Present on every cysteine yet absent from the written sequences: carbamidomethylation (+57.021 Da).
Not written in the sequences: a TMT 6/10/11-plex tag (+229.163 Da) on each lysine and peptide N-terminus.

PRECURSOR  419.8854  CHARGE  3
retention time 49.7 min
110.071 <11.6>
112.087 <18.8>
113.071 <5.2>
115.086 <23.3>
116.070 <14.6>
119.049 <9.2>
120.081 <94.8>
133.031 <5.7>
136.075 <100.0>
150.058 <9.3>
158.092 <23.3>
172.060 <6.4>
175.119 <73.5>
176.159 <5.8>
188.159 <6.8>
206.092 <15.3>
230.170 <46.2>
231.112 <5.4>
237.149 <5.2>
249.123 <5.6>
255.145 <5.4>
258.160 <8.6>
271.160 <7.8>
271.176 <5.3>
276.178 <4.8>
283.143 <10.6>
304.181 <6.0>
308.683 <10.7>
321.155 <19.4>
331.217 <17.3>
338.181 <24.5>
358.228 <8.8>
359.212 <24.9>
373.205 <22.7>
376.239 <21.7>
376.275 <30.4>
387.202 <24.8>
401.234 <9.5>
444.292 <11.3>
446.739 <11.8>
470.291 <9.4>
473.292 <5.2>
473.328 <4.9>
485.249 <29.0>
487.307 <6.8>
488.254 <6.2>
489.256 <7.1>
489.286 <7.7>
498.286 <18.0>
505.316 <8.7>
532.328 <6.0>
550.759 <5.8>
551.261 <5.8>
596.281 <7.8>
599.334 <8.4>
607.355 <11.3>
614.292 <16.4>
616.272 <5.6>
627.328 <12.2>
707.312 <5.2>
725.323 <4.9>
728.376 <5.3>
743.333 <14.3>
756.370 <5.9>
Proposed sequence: EREEFYR
Reliability: almost certain, 99%
PTMs: only the fixed ones
Chemical formula: C53[13C]4H85N14[15N]O17
Precursor mass error: -0.7 ppm
Bonds covered: 6 of 6
Taxon: Homo sapiens
Measured neutral mass: 1256.634 Da
Residues the ladder does not order: none
Interpreted peaks:
136.075,immonium Y
120.081,immonium F
175.119,y1
230.170,intact tag
485.249,y3
359.212,b1
387.202,b4^2
338.181,y2
158.092,y1-NH3
321.155,y2-NH3
112.087,immonium R-NH3
498.286,b2-NH3
331.217,a1
614.292,y4
743.333,y5
627.328,b3-NH3
258.160,b2^2
596.281,y4-H2O
756.370,b4-NH3
725.323,y5-H2O

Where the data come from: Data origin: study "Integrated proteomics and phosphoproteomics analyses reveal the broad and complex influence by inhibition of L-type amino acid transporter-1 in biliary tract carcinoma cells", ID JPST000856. Organism of origin: Homo sapiens. The sample: strain: KKU-100; material: biliary tract cancer cells; extract: whole proteome. Digested with trypsin. Instrument of acquisition: Q Exactive.